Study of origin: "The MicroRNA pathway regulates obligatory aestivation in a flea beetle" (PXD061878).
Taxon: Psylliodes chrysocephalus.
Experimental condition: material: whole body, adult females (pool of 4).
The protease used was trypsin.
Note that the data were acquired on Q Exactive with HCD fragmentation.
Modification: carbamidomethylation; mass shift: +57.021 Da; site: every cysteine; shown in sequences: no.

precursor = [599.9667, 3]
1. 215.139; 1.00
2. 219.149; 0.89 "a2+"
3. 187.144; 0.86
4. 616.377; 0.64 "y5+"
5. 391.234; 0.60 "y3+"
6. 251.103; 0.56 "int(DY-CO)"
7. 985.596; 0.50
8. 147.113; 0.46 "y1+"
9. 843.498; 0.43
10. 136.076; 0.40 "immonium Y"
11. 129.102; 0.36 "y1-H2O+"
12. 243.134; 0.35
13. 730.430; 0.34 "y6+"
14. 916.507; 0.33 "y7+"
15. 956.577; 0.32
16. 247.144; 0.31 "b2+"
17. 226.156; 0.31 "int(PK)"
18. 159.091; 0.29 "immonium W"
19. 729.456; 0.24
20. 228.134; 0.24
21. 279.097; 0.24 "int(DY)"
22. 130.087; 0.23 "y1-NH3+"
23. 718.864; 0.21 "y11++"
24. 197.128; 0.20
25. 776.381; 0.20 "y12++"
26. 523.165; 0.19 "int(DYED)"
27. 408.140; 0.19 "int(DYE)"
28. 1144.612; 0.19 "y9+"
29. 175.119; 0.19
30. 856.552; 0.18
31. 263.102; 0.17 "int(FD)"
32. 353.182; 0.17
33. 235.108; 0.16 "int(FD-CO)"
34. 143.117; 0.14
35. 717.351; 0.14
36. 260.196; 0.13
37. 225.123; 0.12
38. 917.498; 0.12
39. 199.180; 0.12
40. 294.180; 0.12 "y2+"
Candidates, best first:
1) VFDYEDLWNPKPFK - 99%
PTMs: none
Monoisotopic mass: 1796.8774 Da
Share of listed intensity explained: 58%
Protein match: Vacuolar protein sorting-associated protein (PSYICH_LOCUS2073, A0A9P0CGT8)
Organism: Psylliodes chrysocephalus
Neutral mass: 1796.878 Da